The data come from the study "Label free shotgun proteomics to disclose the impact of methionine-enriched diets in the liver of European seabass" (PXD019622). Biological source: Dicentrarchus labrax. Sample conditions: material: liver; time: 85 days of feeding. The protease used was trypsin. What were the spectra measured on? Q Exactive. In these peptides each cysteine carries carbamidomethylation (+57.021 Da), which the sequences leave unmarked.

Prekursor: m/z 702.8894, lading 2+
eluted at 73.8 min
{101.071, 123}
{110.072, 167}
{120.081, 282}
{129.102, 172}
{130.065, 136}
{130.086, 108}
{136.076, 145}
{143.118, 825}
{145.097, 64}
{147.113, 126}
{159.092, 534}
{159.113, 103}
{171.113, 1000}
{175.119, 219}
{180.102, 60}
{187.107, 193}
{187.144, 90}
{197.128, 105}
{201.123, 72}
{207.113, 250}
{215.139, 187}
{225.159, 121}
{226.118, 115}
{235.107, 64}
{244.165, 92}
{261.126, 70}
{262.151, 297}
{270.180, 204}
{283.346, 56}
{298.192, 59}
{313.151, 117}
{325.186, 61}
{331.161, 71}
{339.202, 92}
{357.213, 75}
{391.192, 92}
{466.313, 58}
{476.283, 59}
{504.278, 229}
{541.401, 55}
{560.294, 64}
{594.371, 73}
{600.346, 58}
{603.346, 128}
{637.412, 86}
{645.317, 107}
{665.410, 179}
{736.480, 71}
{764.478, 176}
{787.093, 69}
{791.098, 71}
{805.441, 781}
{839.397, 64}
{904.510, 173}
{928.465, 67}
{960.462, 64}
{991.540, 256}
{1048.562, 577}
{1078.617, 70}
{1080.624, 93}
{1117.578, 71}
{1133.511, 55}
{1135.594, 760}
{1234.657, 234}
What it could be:
- AVVSGSVTTVLESR (0.99)
PTMs: none
Chemical formula: C59H105N17O22
Mass error: +1.6 ppm
Backbone bonds with an ion: 11 of 13
Protein match: Perilipin (plin2, A0A8C4I1R3)
Protein positions: 154-167
Identified fragments: [(143.118, "a2+"), (159.113, "int(VS-CO)"), (171.113, "b2+"), (175.119, "y1+"), (187.107, "int(VS)"), (201.123, "int(VT)"), (262.151, "y2+"), (270.180, "b3+"), (331.161, "int(VSGS)"), (339.202, "b4-H2O+"), (357.213, "b4+"), (391.192, "y3+"), (504.278, "y4+"), (603.346, "y5+"), (805.441, "y7+"), (904.510, "y8+"), (991.540, "y9+"), (1048.562, "y10+"), (1117.578, "y11-H2O+"), (1135.594, "y11+"), (1234.657, "y12+")]
Apparently also in the isolation window: RIPVQAVWAGWGHASENPK/3 at m/z 701.70, with y1+ 147.113, y2+ 244.165, b4+ 466.313, b5+ 594.371, y6+ 645.317, b6+ 665.410, b7+ 764.478, y8+ 839.397, b10+ 1078.617